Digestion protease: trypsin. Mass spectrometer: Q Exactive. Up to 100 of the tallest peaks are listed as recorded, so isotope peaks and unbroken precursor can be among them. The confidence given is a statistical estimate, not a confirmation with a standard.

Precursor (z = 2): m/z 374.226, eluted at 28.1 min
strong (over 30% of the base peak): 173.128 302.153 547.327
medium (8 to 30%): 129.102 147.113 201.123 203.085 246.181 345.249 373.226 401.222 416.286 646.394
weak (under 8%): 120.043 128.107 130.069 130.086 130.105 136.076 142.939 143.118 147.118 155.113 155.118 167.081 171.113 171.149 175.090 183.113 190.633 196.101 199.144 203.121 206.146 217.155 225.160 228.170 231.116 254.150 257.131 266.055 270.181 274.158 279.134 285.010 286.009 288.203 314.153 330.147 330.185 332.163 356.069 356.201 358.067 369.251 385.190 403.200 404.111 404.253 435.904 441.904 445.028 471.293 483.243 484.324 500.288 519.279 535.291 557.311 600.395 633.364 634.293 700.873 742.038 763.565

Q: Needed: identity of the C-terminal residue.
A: The residue is lysine (K).

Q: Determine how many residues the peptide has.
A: 7 residues.

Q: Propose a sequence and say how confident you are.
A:
1. TVMAVVK - very high

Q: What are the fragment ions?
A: 129.102 (y1-H2O); 130.086 (y1-NH3); 130.105 (y1-H2O isotope); 143.118 (internal AV-CO); 147.113 (y1); 171.113 (internal AV); 171.149 (internal VV-CO); 173.128 (a2); 175.090 (internal MA-CO); 183.113 (b2-H2O); 199.144 (internal VV); 201.123 (b2); 203.085 (internal MA); 203.121 (internal VM-CO); 228.170 (y2-H2O); 231.116 (internal VM); 246.181 (y2); 270.181 (internal AVV); 302.153 (internal VMA); 314.153 (b3-H2O); 332.163 (b3); 345.249 (y3); 385.190 (b4-H2O); 401.222 (internal VMAV); 403.200 (b4); 416.286 (y4); 547.327 (y5); 646.394 (y6)

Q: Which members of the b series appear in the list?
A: b2, b3 and b4.

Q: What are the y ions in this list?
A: y1, y2, y3, y4, y5 and y6.

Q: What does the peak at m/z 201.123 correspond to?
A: The peak at m/z 201.123 belongs to b2, i.e. the first 2 residues (TV), charge 1+.

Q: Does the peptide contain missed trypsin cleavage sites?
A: No site was missed.